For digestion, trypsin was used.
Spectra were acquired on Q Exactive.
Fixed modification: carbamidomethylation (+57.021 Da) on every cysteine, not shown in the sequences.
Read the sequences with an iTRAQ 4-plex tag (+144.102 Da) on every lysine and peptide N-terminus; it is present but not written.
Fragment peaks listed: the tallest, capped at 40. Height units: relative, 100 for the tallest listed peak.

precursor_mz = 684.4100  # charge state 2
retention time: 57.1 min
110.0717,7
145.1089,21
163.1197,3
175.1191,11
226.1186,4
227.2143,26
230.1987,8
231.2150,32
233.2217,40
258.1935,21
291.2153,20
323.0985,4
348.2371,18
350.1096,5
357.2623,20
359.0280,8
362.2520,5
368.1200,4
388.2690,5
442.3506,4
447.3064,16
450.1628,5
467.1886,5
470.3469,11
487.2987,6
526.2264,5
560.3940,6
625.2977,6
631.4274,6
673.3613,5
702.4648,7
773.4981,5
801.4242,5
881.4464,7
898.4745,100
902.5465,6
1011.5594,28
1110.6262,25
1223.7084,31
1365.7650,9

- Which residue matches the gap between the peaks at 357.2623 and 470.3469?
  The step is 113.0846; leucine or isoleucine (L/I) has residue mass 113.0841 and matches it.

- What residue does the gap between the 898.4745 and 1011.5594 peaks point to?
  That is a gap of 113.0849, so it matches leucine or isoleucine (L/I) (residue mass 113.0841).

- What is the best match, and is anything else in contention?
  LVLPQGENVVR [confident, 99%]

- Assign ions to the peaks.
  175.12 is y1; 487.30 is y4; 673.36 is y6; 801.42 is y7; 898.47 is y8; 1011.56 is y9; 1110.63 is y10; 258.19 is b1; 357.26 is b2; 470.35 is b3; 881.45 is y8-NH3; 230.20 is a1; 442.35 is a3; 226.12 is int PQ; 526.23 is int PQGEN; 625.30 is int PQGENV; 145.11 is cleaved tag

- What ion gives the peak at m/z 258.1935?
  Ion b1 is the peak at m/z 258.1935: the first residue (L), charge 1+.

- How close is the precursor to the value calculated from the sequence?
  The theoretical value, m/z 684.4100, yields a relative error of 0.0 ppm.

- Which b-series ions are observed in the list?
  b1, b2 and b3.